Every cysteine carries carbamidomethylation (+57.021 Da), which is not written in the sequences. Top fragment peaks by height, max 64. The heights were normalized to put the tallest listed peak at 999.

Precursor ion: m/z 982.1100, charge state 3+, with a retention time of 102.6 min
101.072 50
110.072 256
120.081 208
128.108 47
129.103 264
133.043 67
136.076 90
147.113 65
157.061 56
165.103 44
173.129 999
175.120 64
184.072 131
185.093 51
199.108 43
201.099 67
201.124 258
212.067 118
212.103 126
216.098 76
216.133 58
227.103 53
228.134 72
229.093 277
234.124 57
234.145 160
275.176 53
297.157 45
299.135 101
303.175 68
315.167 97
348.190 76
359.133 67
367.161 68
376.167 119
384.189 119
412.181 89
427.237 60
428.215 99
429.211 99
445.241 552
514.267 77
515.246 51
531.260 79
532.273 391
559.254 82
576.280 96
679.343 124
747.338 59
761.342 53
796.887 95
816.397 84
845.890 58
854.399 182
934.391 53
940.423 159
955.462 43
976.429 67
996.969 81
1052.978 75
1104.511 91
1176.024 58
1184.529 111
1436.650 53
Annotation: 147.113 [y(1) +K]; 234.145 [y(2) +S]; 348.190 [y(3) +N]; 445.241 [y(4) +P]; 532.273 [y(5) +S]; 679.343 [y(6) +F]; 816.397 [y(7) +H]; 976.429 [y(8) +C]; 796.887 [y(13)++]; 854.399 [y(14)++ +D]; 940.423 [y(16)++ +GD]; 996.969 [y(17)++ +I]; 1104.511 [y(19)++ +SQ]; 1184.529 [y(20)++ +C]; 201.124 [b(2) +SL]; 315.167 [b(3) +N]; 429.211 [b(4) +N]; 576.280 [b(5) +F]; 129.103 [y(1)-H2O]; 216.133 [y(2)-H2O]; 428.215 [y(4)-NH3]; 514.267 [y(5)-H2O]; 515.246 [y(5)-NH3]; 845.890 [y(14)-NH3++]; 1176.024 [y(20)-NH3++]; 297.157 [b(3)-H2O]; 412.181 [b(4)-NH3]; 559.254 [b(5)-NH3]; 173.129 [a(2)]; 185.093 [int SP]; 201.099 [int NN-CO]; 212.103 [int PN]; 216.098 [int SQ]; 228.134 [int LN]; 229.093 [int NN]; 299.135 [int SPN]; 101.072 [imm(Q)]; 110.072 [imm(H)]; 120.081 [imm(F)]; 133.043 [imm(C(cam))]; 136.076 [imm(Y)]
ID: SLNNFCSQIGDDRPISYCHFSPNSK with an M+1 precursor
ID confidence: good, 90%
Mods: only the fixed ones; Theoretical neutral mass: 2942.3076 Da; Bond coverage: 17 of 24; Protein's organism: Homo sapiens; Stretches of unproven order: S1-L2, S7-Q8, G10-D11, R13-Y17

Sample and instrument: Material from Homo sapiens was analysed. The sample: material: peripheral blood mononuclear cells; treatment: inflammatory stimulation plus dexamethasone; extract: nuclear proteins; method: Q Exactive LC-MS/MS. The protease used was trypsin. The data were collected using HCD fragmentation.